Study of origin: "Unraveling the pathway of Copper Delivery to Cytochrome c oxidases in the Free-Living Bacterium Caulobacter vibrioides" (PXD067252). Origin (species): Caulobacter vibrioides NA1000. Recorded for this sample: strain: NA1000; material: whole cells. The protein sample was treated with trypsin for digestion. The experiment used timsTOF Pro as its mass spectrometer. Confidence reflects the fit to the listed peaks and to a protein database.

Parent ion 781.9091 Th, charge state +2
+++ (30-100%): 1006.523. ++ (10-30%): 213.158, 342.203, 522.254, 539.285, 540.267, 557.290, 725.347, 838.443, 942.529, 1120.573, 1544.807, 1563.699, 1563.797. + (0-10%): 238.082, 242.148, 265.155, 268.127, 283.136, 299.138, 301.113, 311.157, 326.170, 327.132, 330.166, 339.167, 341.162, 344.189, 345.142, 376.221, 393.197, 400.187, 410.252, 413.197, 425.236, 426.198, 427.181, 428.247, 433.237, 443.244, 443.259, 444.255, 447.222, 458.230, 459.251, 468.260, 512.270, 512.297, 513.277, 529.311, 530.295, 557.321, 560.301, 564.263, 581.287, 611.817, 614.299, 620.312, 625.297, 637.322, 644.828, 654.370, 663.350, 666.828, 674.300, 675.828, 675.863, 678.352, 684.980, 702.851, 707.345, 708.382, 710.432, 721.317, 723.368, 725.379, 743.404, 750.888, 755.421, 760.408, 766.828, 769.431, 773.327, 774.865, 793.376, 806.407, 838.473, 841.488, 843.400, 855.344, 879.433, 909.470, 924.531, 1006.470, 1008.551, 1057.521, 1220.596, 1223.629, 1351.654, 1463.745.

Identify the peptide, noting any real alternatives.
VLETNPALTTM[Oxidation]TGAK (prob. 99%)

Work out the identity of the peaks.
y10+ (1006.523); b5+ (557.290); b3+ (342.203); y8+ (838.443); y7+ (725.347); y11+ (1120.573); b5-NH3+ (540.267); b5-H2O+ (539.285); b2+ (213.158); y10-CH4SO+ (942.529); ETN internal (345.142); b7+ (725.379); b4-H2O+ (425.236); y13++ (675.828); y6-CH4SO+ (560.301); y14+ (1463.745); ETN-H2O internal (327.132); y9+ (909.470); b4+ (443.244); y13-H2O++ (666.828); y7-H2O+ (707.345); b8+ (838.473); b6-NH3+ (637.322); y4+ (376.221); y14-H2O++ (723.368)

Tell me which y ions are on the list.
y4, y7, y8, y9, y10, y11, y13 and y14.